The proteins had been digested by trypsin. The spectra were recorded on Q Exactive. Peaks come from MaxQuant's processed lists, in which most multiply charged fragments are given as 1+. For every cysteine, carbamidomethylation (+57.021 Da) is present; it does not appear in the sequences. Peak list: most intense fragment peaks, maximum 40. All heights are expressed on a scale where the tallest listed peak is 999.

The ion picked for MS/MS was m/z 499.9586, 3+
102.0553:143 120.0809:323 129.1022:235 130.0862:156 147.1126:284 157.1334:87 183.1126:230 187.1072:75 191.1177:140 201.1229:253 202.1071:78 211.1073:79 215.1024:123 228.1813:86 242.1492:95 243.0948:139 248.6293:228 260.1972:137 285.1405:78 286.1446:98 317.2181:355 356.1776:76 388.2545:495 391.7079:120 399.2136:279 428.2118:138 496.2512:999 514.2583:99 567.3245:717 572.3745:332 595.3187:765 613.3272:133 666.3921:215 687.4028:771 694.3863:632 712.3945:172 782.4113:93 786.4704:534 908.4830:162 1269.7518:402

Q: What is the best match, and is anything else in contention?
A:
1) EVERVVVDALAGLK, almost certain

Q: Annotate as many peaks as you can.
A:
- 147.1126: y1
- 260.1972: y2
- 317.2181: y3
- 388.2545: y4
- 572.3745: y6
- 687.4028: y7
- 786.4704: y8
- 1269.7518: y12
- 514.2583: b4
- 613.3272: b5
- 712.3945: b6
- 129.1022: y1-H2O
- 130.0862: y1-NH3
- 211.1073: b2-H2O
- 496.2512: b4-H2O
- 248.6293: b4-H2O^2+
- 595.3187: b5-H2O
- 694.3863: b6-H2O
- 908.4830: b8-H2O
- 102.0553: a1
- 201.1229: a2
- 187.1072: int VD-CO
- 215.1024: int VD
- 242.1492: int LAG

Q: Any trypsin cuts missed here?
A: Yes: after R4 (1 in all).

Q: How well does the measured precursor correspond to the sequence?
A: -1.5 ppm, based on a calculated m/z of 499.9594.